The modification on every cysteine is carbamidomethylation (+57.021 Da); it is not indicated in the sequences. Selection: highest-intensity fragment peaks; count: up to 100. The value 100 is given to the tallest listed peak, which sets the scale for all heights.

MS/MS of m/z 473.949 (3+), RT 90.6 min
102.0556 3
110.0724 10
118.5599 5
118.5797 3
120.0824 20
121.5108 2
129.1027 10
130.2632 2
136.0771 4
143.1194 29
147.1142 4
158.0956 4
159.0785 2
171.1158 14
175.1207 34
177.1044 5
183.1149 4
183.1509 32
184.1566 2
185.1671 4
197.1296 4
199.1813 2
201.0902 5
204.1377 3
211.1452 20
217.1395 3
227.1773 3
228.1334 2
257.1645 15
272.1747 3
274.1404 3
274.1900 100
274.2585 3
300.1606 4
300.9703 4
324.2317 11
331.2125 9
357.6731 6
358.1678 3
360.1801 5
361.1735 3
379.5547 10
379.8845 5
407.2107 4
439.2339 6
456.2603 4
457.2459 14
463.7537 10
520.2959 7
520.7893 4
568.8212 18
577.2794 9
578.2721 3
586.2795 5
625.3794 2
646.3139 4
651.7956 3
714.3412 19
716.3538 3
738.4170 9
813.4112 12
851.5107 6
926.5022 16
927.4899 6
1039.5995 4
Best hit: GILPILVHCLER (99%)
Modifications: only the fixed ones; Formula: C64H110N18O16S; Calculated mass: 1418.8068 Da; Matched intensity: 36%; Bond coverage: 8 of 11; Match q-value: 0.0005; Cleavage: one end was not made by the enzyme; Stretches of unproven order: G1-I2, C9-E11
What each peak is: 175.1207 (y_1); 143.1194 (a_2); 714.3412 (y_5); 568.8212 (y_9++); 926.5022 (y_7); 171.1158 (b_2); 813.4112 (y_6); 324.2317 (internal ILP); 110.0724 (immonium H); 463.7537 (y_7++); 577.2794 (y_4); 520.2959 (y_8++); 357.6731 (y_5++); 158.0956 (y_1-NH3); 407.2107 (y_6++); 1039.5995 (y_8); 102.0556 (immonium E)

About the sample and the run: In terms of species, the sample is from Homo sapiens. Conditions of this sample: strain: HK-2; material: cells. Cleavage enzyme: trypsin. Measured on Q Exactive (HCD).